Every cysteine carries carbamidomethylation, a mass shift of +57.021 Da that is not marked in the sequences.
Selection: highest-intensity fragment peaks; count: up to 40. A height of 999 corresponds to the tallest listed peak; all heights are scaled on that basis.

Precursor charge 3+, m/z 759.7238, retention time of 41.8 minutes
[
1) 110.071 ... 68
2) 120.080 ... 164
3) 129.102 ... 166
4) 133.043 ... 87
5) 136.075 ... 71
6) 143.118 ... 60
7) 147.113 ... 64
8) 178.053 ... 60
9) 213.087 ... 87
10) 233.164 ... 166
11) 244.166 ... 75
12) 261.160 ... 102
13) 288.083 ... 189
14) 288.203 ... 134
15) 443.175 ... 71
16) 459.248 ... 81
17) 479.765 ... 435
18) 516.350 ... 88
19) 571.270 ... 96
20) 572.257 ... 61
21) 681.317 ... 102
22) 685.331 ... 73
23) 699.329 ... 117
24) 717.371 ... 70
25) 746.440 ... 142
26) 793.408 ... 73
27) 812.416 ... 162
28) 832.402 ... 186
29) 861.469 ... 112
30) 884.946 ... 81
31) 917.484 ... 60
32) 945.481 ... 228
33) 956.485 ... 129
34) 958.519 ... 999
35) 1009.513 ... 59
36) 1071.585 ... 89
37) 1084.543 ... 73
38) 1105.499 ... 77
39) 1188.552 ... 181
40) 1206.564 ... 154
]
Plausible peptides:
* LFTFHADICTLPDTEKQIK (confidence 99%)
Modified residues: only the fixed ones
Elemental formula: C103H161N25O31S
Mass error: -0.7 ppm
Cleavages seen: 12 of 18
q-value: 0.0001
Source protein: Albumin (ALB, P02769)
Residues: 529-547
Organism: Bos taurus
Precursor neutral mass: 2276.150 Da
Peak assignments: [(958.519, "y8+"), (479.765, "y8++"), (945.481, "b8+"), (832.402, "b7+"), (1188.552, "b10-H2O+"), (129.102, "y1-H2O+"), (233.164, "a2+"), (120.080, "imm(F)"), (1206.564, "b10+"), (746.440, "y6+"), (699.329, "int(PDTEKQ)"), (861.469, "y7+"), (261.160, "b2+"), (571.270, "int(PDTEK)"), (516.350, "y4+"), (133.043, "imm(C(cam))"), (213.087, "int(PD)"), (884.946, "y15++"), (1105.499, "b9+"), (443.175, "int(PDTE)"), (717.371, "b6+"), (110.071, "imm(H)"), (147.113, "y1+"), (917.484, "a8+")]

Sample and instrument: The sample derives from Mus musculus. Sample details: material: keratinocytes; genotype: Cre-inducible TurboID-MAP3K1 transgenic. Protease: trypsin. Fragment spectra were generated by HCD and measured on Orbitrap Eclipse.